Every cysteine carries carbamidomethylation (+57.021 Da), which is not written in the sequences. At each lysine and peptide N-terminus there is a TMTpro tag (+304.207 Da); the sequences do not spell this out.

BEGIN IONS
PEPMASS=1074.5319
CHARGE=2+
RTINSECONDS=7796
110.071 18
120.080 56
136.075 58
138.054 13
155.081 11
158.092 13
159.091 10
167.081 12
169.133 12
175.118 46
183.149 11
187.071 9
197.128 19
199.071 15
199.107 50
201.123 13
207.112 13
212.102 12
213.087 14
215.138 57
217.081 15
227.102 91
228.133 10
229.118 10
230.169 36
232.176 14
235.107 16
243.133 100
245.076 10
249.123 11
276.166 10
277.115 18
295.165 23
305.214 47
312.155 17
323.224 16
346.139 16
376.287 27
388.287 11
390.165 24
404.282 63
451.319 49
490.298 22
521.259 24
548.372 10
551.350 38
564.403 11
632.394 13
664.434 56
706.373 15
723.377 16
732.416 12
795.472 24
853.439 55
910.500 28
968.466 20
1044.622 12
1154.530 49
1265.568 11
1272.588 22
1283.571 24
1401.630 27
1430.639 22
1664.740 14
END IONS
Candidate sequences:
1. VFIMDSCDELIPEYL (prob. 99%)
Chemical formula: C91[13C]7H151N17[15N]2O30S2
Theoretical neutral mass: 2147.0491 Da
Precursor error: +0.1 ppm
Explained intensity: 32%
Cleavages seen: 9 of 14
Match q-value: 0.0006
Source protein: Heat shock protein HSP 90-beta (Hsp90ab1, P11499)
Protein positions: 360-374
Organism: Mus musculus
Peptide ends: one end was not made by the enzyme
Residues whose order the peaks leave open: S6-D8, P12-E13, Y14-L15
Labelled peaks: 120.080 imm(F), 136.075 imm(Y), 295.165 y2, 305.214 tag ion, 376.287 a1, 390.165 int. PEY, 404.282 b1, 521.259 y4, 551.350 b2, 664.434 b3, 795.472 b4, 910.500 b5, 1272.588 b8, 1401.630 b9

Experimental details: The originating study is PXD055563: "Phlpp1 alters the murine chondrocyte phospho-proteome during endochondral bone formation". Organism(s): Mus musculus. Sample conditions: material: chondrocytes; extract: total protein (unenriched); fraction: 12. Enzymatic digestion was performed using trypsin. Analysis was carried out on Orbitrap Fusion Lumos.